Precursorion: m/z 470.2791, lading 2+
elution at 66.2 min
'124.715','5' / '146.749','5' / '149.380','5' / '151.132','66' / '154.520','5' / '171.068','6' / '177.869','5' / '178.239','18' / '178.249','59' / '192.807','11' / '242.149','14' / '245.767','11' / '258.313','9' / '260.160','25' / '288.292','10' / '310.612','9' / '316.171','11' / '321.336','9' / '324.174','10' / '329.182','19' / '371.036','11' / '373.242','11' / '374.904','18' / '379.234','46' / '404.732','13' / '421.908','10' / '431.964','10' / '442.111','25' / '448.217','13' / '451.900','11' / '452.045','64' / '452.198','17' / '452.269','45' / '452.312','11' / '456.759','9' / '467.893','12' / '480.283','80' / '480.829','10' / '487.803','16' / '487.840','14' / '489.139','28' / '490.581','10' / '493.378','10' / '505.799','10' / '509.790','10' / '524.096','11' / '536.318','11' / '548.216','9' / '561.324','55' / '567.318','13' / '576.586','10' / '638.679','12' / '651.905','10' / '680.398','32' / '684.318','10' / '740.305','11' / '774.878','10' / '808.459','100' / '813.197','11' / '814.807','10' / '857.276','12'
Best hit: APPLTSLQL
Match probability: 0.99
PTMs: none
Molecular formula: C43H74N10O13
Theoretical neutral mass: 938.5437 Da
Matched intensity: 34%
Source protein: Cytoplasmic dynein 2 intermediate chain 2 (DYNC2I2, Q96EX3)
Position in protein: 425-433
Precursor neutral mass: 938.544 Da
Order not shown by the fragments: A1-L4
Fragment assignments:
y2 +QL 260.160
y3 +L 373.242
y5 +TS 561.324
b4 379.234
b5 +T 480.283
b6 +S 567.318
b7 +L 680.398
b8 +Q 808.459
y2-H2O 242.149
int SLQ 329.182

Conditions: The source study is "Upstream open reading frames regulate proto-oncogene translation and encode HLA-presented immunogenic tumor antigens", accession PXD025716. Species of origin: Homo sapiens. Conditions of this sample: material: CD34-enriched hematopoietic progenitor cells from mobilized blood; clinical group: benign (no hematological malignancy); extract: HLA class I peptides (W6/32 immunoaffinity); method: nano-LC-MS/MS, Orbitrap Fusion Lumos, CID, positive. No protease step here; the peptides were measured undigested. Peptides were fragmented with CID.